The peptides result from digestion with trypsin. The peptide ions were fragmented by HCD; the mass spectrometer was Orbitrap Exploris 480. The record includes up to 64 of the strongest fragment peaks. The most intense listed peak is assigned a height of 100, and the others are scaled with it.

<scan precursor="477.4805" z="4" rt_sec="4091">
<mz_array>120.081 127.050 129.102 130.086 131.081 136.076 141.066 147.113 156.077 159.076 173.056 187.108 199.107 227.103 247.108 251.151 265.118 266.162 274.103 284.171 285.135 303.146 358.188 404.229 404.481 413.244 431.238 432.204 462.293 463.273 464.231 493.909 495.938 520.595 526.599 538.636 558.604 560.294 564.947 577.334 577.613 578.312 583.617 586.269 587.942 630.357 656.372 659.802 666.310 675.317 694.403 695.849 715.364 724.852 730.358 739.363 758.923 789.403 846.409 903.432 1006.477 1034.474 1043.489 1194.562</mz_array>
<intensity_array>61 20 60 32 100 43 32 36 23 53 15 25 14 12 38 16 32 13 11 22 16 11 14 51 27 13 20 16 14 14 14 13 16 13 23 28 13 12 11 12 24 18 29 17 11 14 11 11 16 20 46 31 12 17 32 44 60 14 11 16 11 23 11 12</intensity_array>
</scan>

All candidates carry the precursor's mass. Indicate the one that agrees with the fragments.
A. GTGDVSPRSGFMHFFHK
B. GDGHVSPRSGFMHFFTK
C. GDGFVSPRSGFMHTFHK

A, peptide GTGDVSPRSGFMHFFHK. b and y ions matched: 12 for A, 2 for B and 5 for C.

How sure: 99%
Fragment annotation: a2 at 131.081 | imm F at 120.081 | y1-18 at 129.102 | b2 at 159.076 | y12^2 at 739.363 | y1 at 147.113 | y12-18^2 at 730.358 | b2-18 at 141.066 | y1-17 at 130.086 | y11^2 at 695.849 | y15^3 at 583.617 | y2 at 284.171 | y3 at 431.238 | y4 at 578.312 | internal HFF at 432.204 | y11^3 at 464.231 | y5^2 at 358.188 | y2-18 at 266.162 | y4-18 at 560.294 | y5 at 715.364 | internal TGD at 274.103 | y6 at 846.409 | b11-18 at 1043.489